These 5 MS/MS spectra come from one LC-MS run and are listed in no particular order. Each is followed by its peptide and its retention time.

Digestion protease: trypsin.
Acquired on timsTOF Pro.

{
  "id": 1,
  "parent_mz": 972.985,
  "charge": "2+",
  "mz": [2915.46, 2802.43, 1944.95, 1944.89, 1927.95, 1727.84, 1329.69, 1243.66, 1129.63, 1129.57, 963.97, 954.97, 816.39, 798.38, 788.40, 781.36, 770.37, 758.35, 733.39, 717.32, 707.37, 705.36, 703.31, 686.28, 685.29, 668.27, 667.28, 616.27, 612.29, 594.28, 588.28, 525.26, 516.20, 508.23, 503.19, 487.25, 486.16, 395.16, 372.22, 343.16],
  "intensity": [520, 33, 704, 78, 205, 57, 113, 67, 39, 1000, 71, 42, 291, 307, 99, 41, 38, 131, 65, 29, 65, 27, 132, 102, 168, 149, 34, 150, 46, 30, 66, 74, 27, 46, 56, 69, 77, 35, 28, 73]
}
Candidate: QVDC[+57.0215]LSLPPAMFVDPQK [99%]
Fragment ions: b3 = 343.16; y3 = 372.22; b4-NH3 = 486.16; y4 = 487.25; b4 = 503.19; a5 = 588.28; b5 = 616.27; b6-H2O = 685.29; b6-NH3 = 686.28; b6 = 703.31; y6 = 733.39; a7 = 788.40; b7-H2O = 798.38; b7 = 816.39; parent-H2O++ = 963.97; y10 = 1129.57; y12 = 1329.69; parent = 1944.95
tR = 80.2 min

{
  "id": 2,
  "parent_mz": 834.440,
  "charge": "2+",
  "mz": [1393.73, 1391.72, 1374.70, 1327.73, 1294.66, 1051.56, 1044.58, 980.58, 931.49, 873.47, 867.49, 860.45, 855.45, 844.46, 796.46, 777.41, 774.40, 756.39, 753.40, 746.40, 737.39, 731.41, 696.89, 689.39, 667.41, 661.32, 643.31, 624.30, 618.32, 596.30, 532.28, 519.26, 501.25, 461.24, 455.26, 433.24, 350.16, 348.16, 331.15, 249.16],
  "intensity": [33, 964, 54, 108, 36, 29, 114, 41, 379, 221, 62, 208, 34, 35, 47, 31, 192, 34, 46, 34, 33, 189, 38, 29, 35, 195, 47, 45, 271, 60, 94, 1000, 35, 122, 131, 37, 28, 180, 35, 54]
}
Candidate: YIPSYLAELVPM[+15.9949]QK [99%]
Fragment ions: a2 = 249.16; PSY internal = 348.16; a4 = 433.24; y4-CH4SO = 455.26; b4 = 461.24; y4-H2O = 501.25; y4 = 519.26; PSYLA internal = 532.28; a5 = 596.30; y5 = 618.32; b5 = 624.30; PSYLAE internal = 661.32; y6-CH4SO = 667.41; y6 = 731.41; b6 = 737.39; y7-CH4SO = 796.46; y7 = 860.45; y8-CH4SO = 867.49; y8 = 931.49; y9-CH4SO = 980.58; y9 = 1044.58; y11 = 1294.66; y12-CH4SO = 1327.73; y12-NH3 = 1374.70; y12 = 1391.72
tR = 80.2 min

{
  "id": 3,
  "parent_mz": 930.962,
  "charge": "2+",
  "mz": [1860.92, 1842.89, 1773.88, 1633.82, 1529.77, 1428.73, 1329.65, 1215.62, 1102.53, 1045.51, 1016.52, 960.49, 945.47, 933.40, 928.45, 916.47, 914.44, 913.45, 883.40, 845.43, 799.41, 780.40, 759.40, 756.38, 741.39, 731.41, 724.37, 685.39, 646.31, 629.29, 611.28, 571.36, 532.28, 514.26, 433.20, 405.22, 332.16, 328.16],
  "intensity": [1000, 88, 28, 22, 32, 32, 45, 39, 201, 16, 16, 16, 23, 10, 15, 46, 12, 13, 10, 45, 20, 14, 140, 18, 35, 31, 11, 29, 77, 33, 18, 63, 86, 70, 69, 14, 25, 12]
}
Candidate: SPFTVNIGEAC[+57.0215]NPSLVR [99%]
Fragment ions: b3 = 332.16; a4 = 405.22; b4 = 433.20; b5-H2O = 514.26; b5 = 532.28; y5 = 571.36; b6-NH3 = 629.29; b6 = 646.31; y6 = 685.39; a7 = 731.41; b7-H2O = 741.39; y14-H2O++ = 756.38; b7 = 759.40; y7 = 845.43; y8 = 916.47; b9-NH3 = 928.45; b9 = 945.47; b10 = 1016.52; y9 = 1045.51; y10 = 1102.53; y11 = 1215.62; y12 = 1329.65; y13 = 1428.73; y14 = 1529.77; y16 = 1773.88; parent = 1860.92
tR = 69.1 min

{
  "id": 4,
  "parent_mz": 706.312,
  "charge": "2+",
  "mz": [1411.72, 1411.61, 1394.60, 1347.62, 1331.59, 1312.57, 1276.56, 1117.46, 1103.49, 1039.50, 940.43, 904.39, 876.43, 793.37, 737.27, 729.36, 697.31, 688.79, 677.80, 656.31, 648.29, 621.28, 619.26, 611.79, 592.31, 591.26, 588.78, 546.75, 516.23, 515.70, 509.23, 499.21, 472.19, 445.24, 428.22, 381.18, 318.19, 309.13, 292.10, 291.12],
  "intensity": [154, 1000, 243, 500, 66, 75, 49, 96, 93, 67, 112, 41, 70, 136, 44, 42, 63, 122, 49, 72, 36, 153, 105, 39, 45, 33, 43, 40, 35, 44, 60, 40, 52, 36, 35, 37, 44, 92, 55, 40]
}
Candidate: GNHYFHFQSM[+15.9949]K [99%]
Fragment ions: b3-H2O = 291.12; b3-NH3 = 292.10; b3 = 309.13; y3 = 381.18; y4-CH4SO = 445.24; b4 = 472.19; y4 = 509.23; b8++ = 516.23; a5 = 591.26; y5-CH4SO = 592.31; y9-H2O++ = 611.79; b5 = 619.26; y5 = 656.31; y10++ = 677.80; parent-H2O++ = 697.31; y6 = 793.37; y7-CH4SO = 876.43; y7 = 940.43; y8-CH4SO = 1039.50; y8 = 1103.49; parent = 1411.61
tR = 24.2 min

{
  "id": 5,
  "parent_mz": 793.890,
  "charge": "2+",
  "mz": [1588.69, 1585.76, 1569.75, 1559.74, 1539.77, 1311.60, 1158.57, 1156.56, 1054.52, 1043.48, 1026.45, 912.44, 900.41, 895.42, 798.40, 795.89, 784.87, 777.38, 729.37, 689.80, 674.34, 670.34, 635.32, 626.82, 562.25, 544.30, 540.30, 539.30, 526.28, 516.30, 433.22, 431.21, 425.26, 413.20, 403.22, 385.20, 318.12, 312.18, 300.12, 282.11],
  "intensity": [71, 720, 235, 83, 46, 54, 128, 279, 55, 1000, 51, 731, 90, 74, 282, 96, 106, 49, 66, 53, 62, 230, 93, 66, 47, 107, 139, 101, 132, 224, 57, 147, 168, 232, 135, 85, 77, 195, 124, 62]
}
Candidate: ESTLLMNQMNIHR [99%]
Fragment ions: b3-H2O = 300.12; y2 = 312.18; b3 = 318.12; a4 = 403.22; b4-H2O = 413.20; y3 = 425.26; b4 = 431.21; a5 = 516.30; b5-H2O = 526.28; y4 = 539.30; b5 = 544.30; y10-NH3++ = 626.82; y10++ = 635.32; y5 = 670.34; y12++ = 729.37; y6 = 798.40; y7-NH3 = 895.42; b8-NH3 = 900.41; y7 = 912.44; y8-NH3 = 1026.45; y8 = 1043.48; y9 = 1156.56
tR = 45.7 min